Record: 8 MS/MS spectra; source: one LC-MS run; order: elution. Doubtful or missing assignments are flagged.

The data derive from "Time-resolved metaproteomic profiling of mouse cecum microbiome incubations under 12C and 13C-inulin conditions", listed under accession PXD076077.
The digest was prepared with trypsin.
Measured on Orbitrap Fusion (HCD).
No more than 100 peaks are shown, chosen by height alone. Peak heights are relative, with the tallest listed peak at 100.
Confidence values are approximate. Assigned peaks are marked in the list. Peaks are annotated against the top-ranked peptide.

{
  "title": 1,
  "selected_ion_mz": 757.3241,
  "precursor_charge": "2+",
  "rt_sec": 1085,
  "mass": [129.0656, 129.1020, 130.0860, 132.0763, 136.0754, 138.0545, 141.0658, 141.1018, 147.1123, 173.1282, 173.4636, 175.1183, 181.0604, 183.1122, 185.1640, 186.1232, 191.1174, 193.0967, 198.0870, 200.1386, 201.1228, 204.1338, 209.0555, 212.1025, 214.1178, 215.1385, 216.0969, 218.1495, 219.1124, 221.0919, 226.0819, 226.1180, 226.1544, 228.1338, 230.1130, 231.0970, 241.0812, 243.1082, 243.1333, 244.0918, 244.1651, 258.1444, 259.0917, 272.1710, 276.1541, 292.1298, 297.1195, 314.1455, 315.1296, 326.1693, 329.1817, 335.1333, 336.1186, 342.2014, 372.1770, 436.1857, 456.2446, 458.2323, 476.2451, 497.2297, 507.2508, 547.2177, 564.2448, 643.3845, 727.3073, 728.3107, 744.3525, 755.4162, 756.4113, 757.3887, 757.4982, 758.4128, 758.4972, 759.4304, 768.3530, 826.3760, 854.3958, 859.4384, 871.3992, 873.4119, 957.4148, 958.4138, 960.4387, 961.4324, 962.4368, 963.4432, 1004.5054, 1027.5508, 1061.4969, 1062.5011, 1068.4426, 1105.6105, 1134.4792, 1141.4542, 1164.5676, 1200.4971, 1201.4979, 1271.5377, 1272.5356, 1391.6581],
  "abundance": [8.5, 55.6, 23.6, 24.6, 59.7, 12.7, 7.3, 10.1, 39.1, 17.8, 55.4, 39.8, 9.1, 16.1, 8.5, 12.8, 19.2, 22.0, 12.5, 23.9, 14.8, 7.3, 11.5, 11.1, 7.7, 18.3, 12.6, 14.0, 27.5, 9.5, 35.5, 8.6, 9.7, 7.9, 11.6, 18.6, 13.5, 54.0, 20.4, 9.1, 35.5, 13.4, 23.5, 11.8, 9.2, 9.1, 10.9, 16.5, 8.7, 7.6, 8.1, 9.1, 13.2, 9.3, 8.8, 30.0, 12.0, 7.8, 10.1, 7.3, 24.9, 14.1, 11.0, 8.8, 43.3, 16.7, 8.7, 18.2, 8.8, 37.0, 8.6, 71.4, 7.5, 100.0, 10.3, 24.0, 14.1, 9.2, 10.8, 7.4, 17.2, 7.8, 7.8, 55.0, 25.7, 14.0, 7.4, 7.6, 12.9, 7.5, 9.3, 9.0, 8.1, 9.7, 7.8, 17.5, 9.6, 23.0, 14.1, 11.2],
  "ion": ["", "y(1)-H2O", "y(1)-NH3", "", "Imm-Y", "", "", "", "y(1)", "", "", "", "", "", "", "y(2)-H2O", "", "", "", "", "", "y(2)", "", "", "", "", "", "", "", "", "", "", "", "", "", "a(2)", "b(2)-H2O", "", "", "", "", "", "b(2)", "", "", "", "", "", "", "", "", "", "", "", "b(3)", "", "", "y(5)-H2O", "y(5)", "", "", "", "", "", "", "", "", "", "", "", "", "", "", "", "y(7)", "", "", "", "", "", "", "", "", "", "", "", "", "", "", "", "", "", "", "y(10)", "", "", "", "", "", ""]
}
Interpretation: EEIEEDYEGNTGK via the M+1 peak
Confidence in the match: medium, 80%
Other contenders: anything else - very low, 20%

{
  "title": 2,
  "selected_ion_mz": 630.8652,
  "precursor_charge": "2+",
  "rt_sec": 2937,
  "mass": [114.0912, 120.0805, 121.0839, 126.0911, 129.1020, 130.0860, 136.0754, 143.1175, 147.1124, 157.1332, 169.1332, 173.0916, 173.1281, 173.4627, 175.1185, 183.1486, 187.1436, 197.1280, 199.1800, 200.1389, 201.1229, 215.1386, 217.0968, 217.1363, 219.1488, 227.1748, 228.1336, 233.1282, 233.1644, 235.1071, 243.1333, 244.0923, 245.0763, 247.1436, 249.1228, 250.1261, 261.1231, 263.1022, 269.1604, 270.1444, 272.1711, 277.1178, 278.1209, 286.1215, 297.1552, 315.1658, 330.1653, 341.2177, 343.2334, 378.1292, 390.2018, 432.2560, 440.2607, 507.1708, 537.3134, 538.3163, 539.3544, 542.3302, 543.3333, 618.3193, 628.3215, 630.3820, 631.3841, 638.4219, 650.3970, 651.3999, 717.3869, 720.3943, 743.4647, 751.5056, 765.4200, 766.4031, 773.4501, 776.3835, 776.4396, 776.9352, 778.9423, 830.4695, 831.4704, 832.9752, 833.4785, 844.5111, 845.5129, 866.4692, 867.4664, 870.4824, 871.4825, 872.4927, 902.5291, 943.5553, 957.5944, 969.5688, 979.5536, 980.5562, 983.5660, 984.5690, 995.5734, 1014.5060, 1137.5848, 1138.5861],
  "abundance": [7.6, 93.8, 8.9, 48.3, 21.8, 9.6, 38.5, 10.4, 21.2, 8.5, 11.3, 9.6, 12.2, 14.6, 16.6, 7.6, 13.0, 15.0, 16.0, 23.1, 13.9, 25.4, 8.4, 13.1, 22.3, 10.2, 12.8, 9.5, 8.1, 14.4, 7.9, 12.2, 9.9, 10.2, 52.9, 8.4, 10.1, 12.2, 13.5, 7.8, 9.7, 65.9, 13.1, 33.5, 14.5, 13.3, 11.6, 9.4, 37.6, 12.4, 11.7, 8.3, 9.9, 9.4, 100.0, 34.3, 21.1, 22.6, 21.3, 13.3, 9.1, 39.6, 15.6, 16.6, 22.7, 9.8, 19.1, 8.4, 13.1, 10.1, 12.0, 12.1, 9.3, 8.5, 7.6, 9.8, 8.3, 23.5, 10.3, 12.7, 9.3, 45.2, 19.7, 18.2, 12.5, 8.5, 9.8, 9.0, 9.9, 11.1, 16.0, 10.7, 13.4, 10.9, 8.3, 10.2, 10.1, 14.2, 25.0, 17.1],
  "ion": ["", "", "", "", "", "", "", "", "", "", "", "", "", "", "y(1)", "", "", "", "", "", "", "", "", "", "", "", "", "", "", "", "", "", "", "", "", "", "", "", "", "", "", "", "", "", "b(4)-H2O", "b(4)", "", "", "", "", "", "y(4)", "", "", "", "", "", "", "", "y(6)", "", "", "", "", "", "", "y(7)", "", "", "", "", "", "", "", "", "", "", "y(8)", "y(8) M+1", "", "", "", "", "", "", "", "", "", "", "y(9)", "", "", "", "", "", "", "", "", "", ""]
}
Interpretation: GGSIILVADSGLR via the M+3 peak
Confidence in the match: fairly high, 85%
Other contenders: anything else - very low, 15%
PTMs: none
Calculated monoisotopic mass: 1256.7089 Da

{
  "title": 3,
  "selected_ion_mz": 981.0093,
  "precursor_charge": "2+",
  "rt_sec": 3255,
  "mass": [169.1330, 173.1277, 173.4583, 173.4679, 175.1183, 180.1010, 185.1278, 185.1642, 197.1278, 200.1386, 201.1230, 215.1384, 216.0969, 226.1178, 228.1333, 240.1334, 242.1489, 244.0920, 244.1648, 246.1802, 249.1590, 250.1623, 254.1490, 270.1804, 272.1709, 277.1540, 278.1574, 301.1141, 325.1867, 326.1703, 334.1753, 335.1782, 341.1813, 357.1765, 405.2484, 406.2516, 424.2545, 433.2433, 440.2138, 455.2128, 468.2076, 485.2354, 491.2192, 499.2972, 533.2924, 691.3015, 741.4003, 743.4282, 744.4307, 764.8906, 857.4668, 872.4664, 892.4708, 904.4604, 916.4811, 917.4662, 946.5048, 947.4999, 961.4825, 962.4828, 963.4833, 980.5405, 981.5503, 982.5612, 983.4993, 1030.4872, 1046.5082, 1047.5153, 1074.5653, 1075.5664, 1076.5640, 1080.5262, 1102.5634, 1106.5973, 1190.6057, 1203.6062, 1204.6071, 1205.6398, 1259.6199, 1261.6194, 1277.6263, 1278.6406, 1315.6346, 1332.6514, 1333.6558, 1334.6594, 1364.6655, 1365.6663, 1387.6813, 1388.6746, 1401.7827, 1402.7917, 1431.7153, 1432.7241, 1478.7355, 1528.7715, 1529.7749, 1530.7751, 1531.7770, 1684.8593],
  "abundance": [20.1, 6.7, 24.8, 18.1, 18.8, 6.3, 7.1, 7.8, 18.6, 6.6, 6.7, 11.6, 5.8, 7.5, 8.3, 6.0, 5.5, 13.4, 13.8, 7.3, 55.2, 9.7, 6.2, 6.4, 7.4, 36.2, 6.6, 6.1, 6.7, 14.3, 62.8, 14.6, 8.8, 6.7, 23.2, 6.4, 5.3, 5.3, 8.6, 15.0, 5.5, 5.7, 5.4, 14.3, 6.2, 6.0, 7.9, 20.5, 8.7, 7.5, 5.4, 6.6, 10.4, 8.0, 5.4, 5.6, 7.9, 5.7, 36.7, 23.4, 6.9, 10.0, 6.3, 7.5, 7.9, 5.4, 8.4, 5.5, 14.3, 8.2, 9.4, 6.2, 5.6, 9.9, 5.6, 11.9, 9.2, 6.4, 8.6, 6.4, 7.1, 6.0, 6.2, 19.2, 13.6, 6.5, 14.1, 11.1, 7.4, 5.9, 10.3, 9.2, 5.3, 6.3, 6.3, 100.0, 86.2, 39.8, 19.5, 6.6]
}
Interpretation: unknown

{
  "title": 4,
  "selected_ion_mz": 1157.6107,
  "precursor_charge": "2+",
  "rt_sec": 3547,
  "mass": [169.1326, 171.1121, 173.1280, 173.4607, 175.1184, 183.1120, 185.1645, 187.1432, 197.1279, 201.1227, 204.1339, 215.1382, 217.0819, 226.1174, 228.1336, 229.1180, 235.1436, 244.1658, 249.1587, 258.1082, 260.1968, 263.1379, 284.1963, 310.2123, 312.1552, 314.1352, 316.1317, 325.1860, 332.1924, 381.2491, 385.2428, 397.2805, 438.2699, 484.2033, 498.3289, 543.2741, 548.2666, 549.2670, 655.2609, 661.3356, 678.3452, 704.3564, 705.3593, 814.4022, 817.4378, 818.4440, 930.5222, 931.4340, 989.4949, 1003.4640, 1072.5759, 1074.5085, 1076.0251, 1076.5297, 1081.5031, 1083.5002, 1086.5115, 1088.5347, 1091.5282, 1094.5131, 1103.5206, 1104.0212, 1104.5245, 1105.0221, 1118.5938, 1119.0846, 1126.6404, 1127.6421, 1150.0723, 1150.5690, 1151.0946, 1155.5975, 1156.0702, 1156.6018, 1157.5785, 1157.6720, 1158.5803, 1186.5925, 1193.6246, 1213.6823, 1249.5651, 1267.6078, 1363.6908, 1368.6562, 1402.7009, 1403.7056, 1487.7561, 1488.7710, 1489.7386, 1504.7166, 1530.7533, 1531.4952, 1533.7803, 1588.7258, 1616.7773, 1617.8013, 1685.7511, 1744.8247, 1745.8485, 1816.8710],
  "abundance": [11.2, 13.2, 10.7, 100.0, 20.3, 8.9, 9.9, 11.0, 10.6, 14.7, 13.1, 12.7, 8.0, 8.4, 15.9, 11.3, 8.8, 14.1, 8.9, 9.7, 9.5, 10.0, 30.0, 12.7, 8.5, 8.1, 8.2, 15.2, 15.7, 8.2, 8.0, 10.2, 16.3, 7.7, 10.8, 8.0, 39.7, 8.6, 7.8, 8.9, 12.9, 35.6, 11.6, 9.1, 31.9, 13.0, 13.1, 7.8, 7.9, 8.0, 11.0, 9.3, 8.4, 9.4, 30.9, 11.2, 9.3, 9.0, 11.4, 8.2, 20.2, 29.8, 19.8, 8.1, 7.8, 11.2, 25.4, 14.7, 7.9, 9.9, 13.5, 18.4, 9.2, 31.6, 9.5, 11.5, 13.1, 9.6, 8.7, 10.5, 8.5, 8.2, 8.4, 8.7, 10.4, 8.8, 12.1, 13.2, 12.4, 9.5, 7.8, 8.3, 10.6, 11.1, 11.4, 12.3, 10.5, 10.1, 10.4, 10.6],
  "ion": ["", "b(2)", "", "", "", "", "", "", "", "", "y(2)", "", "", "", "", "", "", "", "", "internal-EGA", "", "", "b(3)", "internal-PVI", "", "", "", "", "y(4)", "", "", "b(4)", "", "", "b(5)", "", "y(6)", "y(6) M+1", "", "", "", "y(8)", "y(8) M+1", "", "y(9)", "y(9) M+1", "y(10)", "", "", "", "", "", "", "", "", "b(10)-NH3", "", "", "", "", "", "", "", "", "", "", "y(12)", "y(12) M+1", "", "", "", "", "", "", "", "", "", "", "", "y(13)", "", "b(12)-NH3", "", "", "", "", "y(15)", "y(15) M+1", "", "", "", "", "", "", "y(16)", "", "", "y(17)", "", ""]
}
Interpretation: AVLLTAQEC[+57.0215]NSPVILGVSEGAGK via the M+1 peak
Confidence in the match: high, 99%
PTMs: carbamidomethylation on C9
Calculated monoisotopic mass: 2312.2046 Da

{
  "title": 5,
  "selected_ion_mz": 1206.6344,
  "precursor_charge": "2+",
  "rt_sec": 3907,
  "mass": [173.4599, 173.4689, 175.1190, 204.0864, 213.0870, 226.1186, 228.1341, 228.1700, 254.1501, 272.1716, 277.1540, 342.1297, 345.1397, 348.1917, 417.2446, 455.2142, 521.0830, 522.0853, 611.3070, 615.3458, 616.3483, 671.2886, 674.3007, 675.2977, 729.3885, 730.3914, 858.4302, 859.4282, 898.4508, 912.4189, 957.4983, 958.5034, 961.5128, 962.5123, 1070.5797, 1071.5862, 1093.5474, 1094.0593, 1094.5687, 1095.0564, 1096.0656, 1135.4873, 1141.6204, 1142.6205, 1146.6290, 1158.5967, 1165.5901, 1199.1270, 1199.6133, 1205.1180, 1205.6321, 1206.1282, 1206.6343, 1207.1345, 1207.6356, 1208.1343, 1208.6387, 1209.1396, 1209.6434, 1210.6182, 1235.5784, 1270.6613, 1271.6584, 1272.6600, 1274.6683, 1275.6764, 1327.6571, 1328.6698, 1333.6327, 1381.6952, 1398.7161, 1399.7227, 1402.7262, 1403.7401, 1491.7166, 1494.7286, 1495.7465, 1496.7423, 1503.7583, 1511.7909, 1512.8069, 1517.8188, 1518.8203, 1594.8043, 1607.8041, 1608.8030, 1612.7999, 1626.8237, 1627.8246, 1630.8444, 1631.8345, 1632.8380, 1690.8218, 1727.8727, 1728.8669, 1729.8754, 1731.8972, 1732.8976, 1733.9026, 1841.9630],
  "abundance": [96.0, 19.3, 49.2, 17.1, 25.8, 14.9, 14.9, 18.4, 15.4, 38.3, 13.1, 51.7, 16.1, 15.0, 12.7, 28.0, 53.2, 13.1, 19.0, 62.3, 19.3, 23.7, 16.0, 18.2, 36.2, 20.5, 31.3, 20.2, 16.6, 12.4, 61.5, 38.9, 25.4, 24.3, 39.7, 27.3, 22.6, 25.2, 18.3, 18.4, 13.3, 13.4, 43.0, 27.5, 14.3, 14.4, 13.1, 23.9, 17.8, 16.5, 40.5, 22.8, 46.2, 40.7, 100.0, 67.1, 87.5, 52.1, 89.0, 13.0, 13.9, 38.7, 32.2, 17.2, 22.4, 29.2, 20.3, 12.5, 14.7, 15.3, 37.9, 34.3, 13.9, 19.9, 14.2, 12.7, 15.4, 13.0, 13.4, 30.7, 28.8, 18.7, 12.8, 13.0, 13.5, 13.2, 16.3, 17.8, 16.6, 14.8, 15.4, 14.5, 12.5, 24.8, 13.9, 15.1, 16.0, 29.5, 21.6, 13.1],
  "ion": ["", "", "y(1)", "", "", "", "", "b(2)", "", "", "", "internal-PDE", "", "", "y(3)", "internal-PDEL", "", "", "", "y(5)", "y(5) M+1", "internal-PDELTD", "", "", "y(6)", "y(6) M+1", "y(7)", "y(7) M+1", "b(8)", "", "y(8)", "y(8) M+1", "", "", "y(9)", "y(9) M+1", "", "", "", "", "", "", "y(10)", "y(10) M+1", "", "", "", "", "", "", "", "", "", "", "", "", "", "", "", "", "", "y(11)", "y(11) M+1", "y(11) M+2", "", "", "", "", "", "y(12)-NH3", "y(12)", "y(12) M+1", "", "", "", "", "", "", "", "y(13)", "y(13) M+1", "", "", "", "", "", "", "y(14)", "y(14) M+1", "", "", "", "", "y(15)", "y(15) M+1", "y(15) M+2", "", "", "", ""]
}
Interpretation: VKPDELTDLQEAIVENPTLER via the M+3 peak
Confidence in the match: high, 99%
PTMs: none
Calculated monoisotopic mass: 2408.2435 Da

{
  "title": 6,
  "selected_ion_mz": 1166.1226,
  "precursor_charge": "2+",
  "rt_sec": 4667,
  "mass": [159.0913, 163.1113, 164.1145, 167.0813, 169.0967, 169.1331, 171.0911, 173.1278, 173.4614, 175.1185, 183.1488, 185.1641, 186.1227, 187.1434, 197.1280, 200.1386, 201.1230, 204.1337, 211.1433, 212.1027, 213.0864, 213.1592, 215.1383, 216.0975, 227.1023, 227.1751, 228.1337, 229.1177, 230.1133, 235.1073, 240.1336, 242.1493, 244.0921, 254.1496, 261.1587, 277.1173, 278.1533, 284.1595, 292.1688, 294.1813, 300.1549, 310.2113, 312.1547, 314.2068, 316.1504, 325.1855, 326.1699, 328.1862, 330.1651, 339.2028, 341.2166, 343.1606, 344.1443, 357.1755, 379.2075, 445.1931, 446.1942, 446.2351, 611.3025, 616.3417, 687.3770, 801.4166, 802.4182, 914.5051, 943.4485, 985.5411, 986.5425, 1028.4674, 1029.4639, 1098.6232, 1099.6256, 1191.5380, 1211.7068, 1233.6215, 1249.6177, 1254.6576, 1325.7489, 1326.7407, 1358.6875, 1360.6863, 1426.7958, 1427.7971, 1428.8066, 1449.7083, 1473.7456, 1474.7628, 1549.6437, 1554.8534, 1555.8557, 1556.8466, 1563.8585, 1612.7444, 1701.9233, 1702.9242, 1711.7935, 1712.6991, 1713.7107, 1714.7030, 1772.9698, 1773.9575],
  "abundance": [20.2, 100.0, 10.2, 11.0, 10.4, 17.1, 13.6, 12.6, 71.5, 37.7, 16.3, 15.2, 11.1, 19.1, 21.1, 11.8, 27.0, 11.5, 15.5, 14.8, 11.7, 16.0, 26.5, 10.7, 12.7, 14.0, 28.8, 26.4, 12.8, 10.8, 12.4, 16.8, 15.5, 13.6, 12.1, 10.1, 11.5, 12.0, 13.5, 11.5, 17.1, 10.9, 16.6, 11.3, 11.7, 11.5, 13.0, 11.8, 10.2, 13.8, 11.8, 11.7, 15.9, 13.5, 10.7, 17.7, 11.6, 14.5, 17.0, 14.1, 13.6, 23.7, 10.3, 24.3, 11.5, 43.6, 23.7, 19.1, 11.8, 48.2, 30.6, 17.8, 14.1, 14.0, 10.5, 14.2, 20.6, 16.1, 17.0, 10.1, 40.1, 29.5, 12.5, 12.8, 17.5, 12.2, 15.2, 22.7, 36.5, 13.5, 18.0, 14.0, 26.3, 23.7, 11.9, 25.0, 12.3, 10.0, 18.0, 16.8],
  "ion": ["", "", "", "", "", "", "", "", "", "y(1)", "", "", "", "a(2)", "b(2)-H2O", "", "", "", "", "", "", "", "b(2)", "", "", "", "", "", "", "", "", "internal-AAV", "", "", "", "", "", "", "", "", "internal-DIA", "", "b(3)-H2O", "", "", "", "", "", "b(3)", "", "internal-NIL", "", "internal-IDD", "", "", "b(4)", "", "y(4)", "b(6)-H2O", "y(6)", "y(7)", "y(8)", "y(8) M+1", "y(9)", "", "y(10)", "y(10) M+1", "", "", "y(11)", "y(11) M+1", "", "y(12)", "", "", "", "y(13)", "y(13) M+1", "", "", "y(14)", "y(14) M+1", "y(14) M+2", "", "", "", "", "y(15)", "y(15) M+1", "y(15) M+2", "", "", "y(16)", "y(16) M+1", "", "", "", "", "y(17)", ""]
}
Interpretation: TIDDIAFQTNILALNAAVEAAR via the M+1 peak
Confidence in the match: high, 99%
PTMs: none
Calculated monoisotopic mass: 2329.2278 Da

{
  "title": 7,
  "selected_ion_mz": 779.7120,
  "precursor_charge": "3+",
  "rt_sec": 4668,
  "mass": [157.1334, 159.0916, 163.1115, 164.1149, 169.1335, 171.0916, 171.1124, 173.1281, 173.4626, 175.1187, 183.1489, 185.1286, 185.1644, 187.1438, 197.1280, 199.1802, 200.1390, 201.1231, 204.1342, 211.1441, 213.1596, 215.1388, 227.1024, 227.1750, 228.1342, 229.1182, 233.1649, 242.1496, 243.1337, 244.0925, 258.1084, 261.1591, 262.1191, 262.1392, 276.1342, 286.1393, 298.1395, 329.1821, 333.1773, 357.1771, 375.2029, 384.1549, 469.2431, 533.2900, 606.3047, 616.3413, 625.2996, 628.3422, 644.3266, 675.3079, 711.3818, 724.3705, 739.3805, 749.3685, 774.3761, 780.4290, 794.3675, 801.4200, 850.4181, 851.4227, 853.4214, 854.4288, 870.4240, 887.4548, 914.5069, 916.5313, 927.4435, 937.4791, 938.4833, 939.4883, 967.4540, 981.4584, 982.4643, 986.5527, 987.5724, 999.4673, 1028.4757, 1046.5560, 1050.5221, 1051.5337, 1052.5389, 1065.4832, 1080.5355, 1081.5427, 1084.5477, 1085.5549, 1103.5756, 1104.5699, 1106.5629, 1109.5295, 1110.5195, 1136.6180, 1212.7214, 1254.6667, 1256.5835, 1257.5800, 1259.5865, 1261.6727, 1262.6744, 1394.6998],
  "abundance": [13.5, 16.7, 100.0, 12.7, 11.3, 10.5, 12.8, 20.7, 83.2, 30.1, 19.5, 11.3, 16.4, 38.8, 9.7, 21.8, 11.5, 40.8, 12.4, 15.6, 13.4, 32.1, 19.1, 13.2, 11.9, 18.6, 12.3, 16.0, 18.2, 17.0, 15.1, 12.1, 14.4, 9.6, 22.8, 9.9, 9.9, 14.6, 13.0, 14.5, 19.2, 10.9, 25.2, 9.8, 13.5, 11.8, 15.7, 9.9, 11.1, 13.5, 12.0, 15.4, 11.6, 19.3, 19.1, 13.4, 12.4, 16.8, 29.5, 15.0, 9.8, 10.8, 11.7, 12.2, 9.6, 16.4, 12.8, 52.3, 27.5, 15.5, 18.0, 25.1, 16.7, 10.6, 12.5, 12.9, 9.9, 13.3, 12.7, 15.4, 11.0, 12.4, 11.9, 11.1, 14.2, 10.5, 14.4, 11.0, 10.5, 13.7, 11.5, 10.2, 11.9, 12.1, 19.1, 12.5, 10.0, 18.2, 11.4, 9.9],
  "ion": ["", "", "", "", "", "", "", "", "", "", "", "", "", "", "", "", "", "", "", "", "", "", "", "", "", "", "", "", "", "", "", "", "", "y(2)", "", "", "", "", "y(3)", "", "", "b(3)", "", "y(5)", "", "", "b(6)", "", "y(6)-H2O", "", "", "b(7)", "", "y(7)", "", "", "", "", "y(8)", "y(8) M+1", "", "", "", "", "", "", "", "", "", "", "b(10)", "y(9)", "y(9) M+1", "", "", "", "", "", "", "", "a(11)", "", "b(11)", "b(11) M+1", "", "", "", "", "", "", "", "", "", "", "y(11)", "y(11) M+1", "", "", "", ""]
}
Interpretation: YGYAGLVAGDIFQMTSETVADK via the M+1 peak
Confidence in the match: fairly high, 90%
PTMs: none
Calculated monoisotopic mass: 2335.1042 Da

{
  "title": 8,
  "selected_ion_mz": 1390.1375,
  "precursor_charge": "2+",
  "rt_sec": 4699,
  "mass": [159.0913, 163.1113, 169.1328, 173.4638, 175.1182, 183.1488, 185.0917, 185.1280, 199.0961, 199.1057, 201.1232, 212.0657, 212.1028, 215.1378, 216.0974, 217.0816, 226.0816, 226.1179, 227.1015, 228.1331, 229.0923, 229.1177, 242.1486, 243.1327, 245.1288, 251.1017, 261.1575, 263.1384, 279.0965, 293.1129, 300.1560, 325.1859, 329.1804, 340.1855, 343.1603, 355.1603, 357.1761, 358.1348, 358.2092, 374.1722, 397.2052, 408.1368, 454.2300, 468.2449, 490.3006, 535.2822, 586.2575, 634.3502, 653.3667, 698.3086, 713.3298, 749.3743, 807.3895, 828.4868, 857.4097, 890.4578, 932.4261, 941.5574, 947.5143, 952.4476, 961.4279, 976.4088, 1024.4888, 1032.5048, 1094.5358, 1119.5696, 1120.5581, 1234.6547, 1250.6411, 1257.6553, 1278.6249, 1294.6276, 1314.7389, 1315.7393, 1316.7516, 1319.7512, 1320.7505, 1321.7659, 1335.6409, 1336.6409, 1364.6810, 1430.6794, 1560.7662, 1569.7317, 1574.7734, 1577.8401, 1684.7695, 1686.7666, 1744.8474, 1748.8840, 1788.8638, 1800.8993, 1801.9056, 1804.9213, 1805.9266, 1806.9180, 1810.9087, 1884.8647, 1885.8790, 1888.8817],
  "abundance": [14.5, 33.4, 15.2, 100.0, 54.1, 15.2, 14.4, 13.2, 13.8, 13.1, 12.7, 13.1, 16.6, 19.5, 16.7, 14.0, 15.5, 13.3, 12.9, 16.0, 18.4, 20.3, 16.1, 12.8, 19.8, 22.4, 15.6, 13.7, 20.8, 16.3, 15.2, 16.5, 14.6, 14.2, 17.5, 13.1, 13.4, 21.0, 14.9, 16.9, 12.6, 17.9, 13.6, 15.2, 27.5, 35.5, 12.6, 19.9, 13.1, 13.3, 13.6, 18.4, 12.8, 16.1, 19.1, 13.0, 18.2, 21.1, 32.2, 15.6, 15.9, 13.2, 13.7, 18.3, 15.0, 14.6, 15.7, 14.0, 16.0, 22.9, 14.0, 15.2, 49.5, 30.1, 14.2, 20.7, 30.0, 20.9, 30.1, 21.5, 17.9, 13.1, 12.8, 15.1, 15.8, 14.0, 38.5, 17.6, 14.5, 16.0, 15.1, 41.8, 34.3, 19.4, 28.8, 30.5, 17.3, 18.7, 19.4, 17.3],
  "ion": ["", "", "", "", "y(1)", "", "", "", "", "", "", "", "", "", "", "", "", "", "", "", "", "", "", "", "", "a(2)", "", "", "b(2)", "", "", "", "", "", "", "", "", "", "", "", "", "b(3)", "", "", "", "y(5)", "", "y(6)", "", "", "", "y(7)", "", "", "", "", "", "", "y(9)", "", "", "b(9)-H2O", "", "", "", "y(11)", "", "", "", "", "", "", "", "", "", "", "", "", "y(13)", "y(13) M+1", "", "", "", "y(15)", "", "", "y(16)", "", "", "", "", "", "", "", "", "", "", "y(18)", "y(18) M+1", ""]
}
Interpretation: DYEVGSEITVDSFSEGDVVDVTGTTR via the M+2 peak
Confidence in the match: fairly high, 90%
PTMs: none
Calculated monoisotopic mass: 2776.2563 Da